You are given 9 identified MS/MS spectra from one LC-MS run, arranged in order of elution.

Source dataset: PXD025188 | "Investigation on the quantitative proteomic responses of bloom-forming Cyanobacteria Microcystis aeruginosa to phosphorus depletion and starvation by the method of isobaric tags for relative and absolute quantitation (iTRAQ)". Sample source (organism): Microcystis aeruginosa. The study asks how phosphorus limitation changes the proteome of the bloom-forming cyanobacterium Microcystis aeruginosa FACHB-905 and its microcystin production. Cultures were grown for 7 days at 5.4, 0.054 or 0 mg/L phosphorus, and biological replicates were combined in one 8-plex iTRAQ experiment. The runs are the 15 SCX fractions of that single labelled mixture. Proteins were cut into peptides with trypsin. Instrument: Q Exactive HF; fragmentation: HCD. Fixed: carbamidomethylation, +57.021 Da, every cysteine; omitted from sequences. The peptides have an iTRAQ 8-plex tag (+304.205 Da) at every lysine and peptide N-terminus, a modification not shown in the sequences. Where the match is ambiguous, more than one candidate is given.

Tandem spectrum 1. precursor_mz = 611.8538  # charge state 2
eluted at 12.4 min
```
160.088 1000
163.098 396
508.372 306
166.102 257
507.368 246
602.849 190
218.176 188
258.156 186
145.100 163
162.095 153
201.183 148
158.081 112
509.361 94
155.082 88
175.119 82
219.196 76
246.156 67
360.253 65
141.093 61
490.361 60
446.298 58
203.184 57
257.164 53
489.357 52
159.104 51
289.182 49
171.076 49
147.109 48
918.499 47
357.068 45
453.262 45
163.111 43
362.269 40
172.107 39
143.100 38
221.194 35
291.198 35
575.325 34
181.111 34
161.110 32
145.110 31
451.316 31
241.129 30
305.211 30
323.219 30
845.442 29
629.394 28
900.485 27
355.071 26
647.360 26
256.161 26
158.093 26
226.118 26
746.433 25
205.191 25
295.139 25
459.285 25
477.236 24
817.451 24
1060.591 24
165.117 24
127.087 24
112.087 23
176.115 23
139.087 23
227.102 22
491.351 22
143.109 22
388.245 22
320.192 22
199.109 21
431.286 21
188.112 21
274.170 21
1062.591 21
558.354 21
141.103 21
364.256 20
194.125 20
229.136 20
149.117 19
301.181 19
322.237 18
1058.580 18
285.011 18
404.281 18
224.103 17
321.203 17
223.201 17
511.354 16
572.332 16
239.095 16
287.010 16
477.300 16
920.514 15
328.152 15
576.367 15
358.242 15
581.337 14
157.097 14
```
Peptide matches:
- TAVAVSNTR	probable, 90%
Fragment assignments: y1+ (175.119), y4+ (477.236), y6+ (647.360), y8+ (817.451), b2+ (477.300), b3+ (576.367), y1-NH3+ (158.093), y2-H2O+ (258.156), b2-H2O+ (459.285), b3-H2O+ (558.354), b4-H2O+ (629.394), precursor-H2O++ (602.849), R-NH3 immonium (112.087), cleaved tag (305.211)

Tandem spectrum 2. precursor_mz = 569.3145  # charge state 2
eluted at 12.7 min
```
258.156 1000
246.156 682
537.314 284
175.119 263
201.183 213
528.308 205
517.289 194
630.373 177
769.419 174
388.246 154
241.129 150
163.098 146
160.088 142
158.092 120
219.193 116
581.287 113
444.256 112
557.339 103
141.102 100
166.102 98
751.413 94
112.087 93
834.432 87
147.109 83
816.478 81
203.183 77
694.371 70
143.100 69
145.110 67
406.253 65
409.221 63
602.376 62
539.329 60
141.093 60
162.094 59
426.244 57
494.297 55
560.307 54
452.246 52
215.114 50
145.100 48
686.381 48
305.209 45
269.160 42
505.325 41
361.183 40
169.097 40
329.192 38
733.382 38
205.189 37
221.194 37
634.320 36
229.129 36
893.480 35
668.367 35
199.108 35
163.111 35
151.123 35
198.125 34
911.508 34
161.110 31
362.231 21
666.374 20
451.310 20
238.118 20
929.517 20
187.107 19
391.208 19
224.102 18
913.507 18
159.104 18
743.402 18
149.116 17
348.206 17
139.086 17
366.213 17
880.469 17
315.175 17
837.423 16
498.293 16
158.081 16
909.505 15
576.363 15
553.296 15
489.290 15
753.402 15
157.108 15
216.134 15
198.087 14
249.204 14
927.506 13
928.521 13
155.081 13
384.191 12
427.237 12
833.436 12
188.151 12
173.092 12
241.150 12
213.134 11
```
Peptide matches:
- M[Oxidation]EIPATR	probable, 90%
Fragment assignments: y1+ (175.119), y4+ (444.256), y5+ (557.339), y6+ (686.381), b1+ (452.246), b2+ (581.287), b3+ (694.371), y1-H2O+ (157.108), y1-NH3+ (158.092), y2-H2O+ (258.156), y3-H2O+ (329.192), y4-H2O+ (426.244), y5-H2O+ (539.329), y6-H2O+ (668.367), b2-CH4SO+ (517.289), b3-CH4SO+ (630.373), a2+ (553.296), a3+ (666.374), precursor-CH4SO++ (537.314), precursor-H2O++ (560.307), R-NH3 immonium (112.087)

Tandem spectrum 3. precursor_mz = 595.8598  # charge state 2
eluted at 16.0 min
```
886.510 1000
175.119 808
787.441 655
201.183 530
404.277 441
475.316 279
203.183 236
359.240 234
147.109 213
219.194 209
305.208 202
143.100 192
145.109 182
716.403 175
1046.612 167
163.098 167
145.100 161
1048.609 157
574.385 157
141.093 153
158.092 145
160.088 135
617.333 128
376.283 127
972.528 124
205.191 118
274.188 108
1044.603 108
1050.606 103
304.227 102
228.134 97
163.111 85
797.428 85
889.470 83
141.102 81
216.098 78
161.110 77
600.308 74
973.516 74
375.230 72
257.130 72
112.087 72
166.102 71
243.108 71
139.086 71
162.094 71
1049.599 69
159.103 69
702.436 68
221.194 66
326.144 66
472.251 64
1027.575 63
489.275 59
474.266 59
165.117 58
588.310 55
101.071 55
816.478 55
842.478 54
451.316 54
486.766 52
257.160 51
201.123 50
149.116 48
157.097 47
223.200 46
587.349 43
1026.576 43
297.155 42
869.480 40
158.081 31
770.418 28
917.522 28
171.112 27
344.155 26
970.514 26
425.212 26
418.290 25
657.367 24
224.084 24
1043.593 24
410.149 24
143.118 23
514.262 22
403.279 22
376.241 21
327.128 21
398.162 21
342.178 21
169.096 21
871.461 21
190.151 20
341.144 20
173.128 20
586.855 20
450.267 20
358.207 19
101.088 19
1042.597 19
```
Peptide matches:
- VAVQNTVR	confident, 99%
Fragment assignments: y1+ (175.119), y2+ (274.188), y3+ (375.230), y4+ (489.275), y5+ (617.333), y6+ (716.403), y7+ (787.441), b1+ (404.277), b2+ (475.316), b3+ (574.385), b4+ (702.436), b5+ (816.478), b6+ (917.522), y1-NH3+ (158.092), y2-NH3+ (257.160), y3-NH3+ (358.207), y4-NH3+ (472.251), y5-NH3+ (600.308), y7-NH3+ (770.418), a1+ (376.283), precursor-H2O++ (586.855), precursor-NH3++ (587.349), int(QNT-H2O) (326.144), int(VQN) (342.178), int(QNT) (344.155), Q immonium (101.071), R-NH3 immonium (112.087), cleaved tag (305.208)

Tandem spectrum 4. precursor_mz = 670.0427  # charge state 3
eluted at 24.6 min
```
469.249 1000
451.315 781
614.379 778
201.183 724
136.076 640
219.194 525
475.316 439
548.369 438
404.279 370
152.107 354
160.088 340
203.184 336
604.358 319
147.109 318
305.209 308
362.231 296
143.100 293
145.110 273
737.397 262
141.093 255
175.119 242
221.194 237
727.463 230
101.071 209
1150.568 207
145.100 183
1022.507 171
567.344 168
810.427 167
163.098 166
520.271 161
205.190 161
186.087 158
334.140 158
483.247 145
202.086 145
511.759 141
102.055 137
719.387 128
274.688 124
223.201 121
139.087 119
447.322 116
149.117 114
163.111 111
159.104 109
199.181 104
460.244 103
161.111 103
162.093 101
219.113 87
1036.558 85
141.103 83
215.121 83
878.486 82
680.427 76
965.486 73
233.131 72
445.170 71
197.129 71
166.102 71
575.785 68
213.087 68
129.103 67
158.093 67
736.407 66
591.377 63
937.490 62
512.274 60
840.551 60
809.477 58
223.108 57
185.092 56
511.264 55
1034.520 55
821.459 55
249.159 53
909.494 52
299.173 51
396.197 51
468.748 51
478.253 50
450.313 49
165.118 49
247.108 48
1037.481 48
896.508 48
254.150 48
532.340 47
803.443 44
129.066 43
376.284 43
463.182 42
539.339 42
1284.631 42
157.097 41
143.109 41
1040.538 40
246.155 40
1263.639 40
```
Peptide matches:
- GIEDTYGQLIYK	confident, 99%
Fragment assignments: y1+ (451.315), y2+ (614.379), y3+ (727.463), y4+ (840.551), b1+ (362.231), b2+ (475.316), b3+ (604.358), b4+ (719.387), b6-H2O+ (965.486), b7-H2O+ (1022.507), b8-H2O+ (1150.568), b9-H2O+ (1263.639), a2+ (447.322), int(GQL) (299.173), Q immonium (101.071), E immonium (102.055), Y immonium (136.076), cleaved tag (305.209)

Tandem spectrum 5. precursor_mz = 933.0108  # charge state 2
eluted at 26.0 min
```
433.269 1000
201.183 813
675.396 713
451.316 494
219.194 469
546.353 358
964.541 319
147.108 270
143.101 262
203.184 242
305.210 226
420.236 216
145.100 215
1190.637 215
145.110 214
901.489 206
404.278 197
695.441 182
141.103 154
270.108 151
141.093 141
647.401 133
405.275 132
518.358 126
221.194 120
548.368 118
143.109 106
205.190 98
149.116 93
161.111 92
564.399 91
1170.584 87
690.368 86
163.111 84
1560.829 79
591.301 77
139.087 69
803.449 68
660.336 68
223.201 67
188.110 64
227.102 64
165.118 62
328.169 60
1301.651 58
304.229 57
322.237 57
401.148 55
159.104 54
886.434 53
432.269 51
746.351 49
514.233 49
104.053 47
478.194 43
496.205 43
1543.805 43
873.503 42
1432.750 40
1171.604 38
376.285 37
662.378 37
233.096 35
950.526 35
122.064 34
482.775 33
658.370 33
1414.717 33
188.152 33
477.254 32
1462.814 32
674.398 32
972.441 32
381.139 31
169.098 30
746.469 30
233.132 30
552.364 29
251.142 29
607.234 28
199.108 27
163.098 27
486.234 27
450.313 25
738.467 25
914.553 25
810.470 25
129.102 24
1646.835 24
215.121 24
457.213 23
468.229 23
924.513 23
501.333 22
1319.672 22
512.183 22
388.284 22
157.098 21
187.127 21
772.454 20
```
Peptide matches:
- QLEPEPGDMLK	probable, 90%
Fragment assignments: y1+ (451.316), y2+ (564.399), y3+ (695.441), y4+ (810.470), y6+ (964.541), y6++ (482.775), y8+ (1190.637), y9+ (1319.672), y9++ (660.336), y10+ (1432.750), b1+ (433.269), b2+ (546.353), b3+ (675.396), b4+ (772.454), b5+ (901.489), b8+ (1170.584), b10+ (1414.717), b3-NH3+ (658.370), a1+ (405.275), a2+ (518.358), a3+ (647.401), precursor-NH3++ (924.513), int(EP-CO) (199.108), int(EP) (227.102), int(PGD) (270.108), int(PGDM) (401.148), int(PEPGD) (496.205), int(PGDML) (514.233), M immonium (104.053), cleaved tag (305.210)

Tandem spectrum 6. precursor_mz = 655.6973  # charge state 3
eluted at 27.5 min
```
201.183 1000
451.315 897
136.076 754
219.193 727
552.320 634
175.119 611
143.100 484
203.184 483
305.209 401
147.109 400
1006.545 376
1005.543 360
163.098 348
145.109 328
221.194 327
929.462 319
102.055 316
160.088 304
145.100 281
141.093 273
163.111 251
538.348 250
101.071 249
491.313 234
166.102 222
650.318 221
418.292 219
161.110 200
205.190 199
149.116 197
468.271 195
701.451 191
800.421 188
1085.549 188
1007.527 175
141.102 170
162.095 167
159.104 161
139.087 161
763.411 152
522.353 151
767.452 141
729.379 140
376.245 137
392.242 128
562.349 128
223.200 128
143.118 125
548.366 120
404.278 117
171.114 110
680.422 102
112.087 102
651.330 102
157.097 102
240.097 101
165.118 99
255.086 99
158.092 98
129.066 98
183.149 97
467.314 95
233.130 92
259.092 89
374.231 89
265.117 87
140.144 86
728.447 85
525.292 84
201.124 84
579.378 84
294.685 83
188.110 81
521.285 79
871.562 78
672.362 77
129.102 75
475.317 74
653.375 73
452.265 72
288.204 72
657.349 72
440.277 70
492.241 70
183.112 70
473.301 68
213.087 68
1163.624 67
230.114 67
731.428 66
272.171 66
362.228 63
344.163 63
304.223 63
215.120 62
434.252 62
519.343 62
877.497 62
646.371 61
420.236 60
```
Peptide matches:
- YGFGAEVGISTQK	confident, 99%
Fragment assignments: y1+ (451.315), y2+ (579.378), y3+ (680.422), y4+ (767.452), b1+ (468.271), b2+ (525.292), b3+ (672.362), b4+ (729.379), b5+ (800.421), b6+ (929.462), b8+ (1085.549), y2-NH3+ (562.349), a1+ (440.277), Q immonium (101.071), E immonium (102.055), Y immonium (136.076), cleaved tag (305.209)

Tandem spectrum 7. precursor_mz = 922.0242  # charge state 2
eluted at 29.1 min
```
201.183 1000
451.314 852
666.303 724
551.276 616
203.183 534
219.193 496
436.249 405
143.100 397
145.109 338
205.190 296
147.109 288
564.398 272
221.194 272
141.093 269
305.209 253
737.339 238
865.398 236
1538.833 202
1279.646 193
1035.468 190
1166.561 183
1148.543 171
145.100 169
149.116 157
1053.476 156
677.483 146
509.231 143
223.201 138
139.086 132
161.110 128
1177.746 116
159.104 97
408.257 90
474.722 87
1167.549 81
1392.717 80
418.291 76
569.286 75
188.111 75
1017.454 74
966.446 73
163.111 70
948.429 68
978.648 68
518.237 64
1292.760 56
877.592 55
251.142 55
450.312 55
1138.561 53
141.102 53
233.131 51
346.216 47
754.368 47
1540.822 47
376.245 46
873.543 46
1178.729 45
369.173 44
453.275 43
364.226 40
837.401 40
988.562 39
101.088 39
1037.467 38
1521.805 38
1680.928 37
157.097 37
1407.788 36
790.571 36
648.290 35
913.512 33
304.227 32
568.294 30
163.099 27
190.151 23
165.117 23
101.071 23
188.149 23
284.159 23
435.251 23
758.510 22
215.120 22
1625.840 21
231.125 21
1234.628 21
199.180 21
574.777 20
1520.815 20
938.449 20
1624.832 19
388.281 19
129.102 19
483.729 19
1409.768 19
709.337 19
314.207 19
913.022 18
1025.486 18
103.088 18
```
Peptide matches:
- MDDAQTSLLLK	confident, 99%
Fragment assignments: y1+ (451.314), y2+ (564.398), y3+ (677.483), y4+ (790.571), y5+ (877.592), y6+ (978.648), y8+ (1177.746), y9+ (1292.760), y10+ (1407.788), b1+ (436.249), b2+ (551.276), b3+ (666.303), b4+ (737.339), b5+ (865.398), b6+ (966.446), b7+ (1053.476), b8+ (1166.561), b9+ (1279.646), b10+ (1392.717), b3-H2O+ (648.290), b6-H2O+ (948.429), b7-H2O+ (1035.468), b8-H2O+ (1148.543), a1+ (408.257), a5+ (837.401), a6+ (938.449), a7+ (1025.486), a8+ (1138.561), precursor-H2O++ (913.022), precursor-NH3++ (913.512), int(SLL) (314.207), Q immonium (101.071), cleaved tag (305.209)

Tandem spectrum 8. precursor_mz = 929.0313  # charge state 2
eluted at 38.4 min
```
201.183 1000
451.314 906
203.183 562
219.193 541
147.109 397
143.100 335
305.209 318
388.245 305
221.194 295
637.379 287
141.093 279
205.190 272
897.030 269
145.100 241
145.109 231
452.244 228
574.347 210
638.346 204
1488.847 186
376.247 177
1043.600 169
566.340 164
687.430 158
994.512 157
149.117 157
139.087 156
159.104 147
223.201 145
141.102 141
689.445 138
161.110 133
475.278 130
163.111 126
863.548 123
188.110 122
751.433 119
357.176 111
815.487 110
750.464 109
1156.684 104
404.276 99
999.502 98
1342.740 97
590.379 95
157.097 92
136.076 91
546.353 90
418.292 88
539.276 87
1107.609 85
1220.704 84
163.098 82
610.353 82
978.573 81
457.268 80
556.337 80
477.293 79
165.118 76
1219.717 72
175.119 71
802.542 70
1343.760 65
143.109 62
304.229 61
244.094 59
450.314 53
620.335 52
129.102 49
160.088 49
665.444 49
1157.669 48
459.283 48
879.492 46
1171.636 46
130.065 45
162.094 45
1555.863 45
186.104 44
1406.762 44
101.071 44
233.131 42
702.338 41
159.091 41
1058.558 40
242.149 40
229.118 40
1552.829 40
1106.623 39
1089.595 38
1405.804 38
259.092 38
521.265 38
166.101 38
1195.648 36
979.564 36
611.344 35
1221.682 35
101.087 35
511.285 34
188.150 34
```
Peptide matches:
- M[Oxidation]SVLQDLIADK	confident, 99%
Fragment assignments: y1+ (451.314), y2+ (566.340), y3+ (637.379), y4+ (750.464), y5+ (863.548), y6+ (978.573), y7+ (1106.623), y8+ (1219.717), y8++ (610.353), y10+ (1405.804), b1+ (452.244), b2+ (539.276), b3+ (638.346), b4+ (751.433), b5+ (879.492), b6+ (994.512), b7+ (1107.609), b8+ (1220.704), b10+ (1406.762), b2-CH4SO+ (475.278), b2-H2O+ (521.265), b3-CH4SO+ (574.347), b3-H2O+ (620.335), b4-CH4SO+ (687.430), b5-CH4SO+ (815.487), b7-CH4SO+ (1043.600), b7-H2O+ (1089.595), b8-CH4SO+ (1156.684), b10-CH4SO+ (1342.740), a2+ (511.285), precursor-CH4SO++ (897.030), int(LQD) (357.176), Q immonium (101.071), cleaved tag (305.209)

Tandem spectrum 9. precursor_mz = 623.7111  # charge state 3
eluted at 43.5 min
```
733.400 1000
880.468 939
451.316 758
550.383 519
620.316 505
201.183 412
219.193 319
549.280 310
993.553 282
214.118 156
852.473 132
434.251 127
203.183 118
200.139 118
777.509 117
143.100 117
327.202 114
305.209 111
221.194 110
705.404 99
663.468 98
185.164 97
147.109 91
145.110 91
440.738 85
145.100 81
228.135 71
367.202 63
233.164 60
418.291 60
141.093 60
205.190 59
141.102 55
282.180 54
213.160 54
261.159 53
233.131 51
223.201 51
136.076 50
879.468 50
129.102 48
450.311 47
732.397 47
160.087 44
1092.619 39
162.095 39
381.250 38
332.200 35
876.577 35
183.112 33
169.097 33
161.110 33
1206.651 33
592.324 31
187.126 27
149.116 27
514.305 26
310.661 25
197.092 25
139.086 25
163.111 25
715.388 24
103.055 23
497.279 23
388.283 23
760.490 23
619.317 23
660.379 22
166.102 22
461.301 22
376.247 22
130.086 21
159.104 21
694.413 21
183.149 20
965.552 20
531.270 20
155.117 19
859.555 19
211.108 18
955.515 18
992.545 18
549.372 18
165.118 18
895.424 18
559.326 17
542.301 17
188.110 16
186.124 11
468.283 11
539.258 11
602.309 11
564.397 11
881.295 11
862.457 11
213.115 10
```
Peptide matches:
- EDALFIVNLVK	confident, 99%
Fragment assignments: y1+ (451.316), y2+ (550.383), y3+ (663.468), y4+ (777.509), y5+ (876.577), b1+ (434.251), b2+ (549.280), b3+ (620.316), b4+ (733.400), b5+ (880.468), b6+ (993.553), b7+ (1092.619), b8+ (1206.651), y4-NH3+ (760.490), y5-NH3+ (859.555), b2-H2O+ (531.270), b3-H2O+ (602.309), b4-H2O+ (715.388), b5-H2O+ (862.457), a3+ (592.324), a4+ (705.404), a5+ (852.473), a6+ (965.552), int(IV-CO) (185.164), int(VN-CO) (186.124), int(NL-CO) (200.139), int(IV) (213.160), int(VN) (214.118), int(NL) (228.135), int(LF-CO) (233.164), int(LF) (261.159), int(IVN) (327.202), cleaved tag (305.209)